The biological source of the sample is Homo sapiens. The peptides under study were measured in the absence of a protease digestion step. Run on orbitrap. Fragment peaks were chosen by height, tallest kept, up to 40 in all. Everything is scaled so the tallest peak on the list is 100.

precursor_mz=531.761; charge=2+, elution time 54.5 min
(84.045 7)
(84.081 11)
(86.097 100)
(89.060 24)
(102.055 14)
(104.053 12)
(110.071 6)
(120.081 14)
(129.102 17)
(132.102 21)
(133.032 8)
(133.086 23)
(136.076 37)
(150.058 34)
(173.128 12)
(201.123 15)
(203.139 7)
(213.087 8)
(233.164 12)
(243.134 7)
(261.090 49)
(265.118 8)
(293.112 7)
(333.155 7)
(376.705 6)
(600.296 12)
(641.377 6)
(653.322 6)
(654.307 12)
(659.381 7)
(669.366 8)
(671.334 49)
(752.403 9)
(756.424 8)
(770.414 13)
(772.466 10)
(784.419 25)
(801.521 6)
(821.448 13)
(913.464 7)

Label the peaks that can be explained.
150.058 is y1, 600.296 is b5, 671.334 is b6, 784.419 is b7, 913.464 is b8, 261.090 is y2-H2O, 653.322 is b6-H2O, 654.307 is b6-NH3, 756.424 is a7, 243.134 is IE internal, 84.045 is imm. E-H2O, 84.081 is imm. K-NH3, 86.097 is imm. L/I, 102.055 is imm. E, 104.053 is imm. M

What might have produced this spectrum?
KEDINAIEM
Reliability: 0.95
Lower-ranked matches: none

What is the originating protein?
RNA-binding protein 25 (RBM25, P49756), residues 261 to 269.

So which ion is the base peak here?
The peak at m/z 86.097 is the ion imm. L/I, which here means the immonium ion of leucine or isoleucine.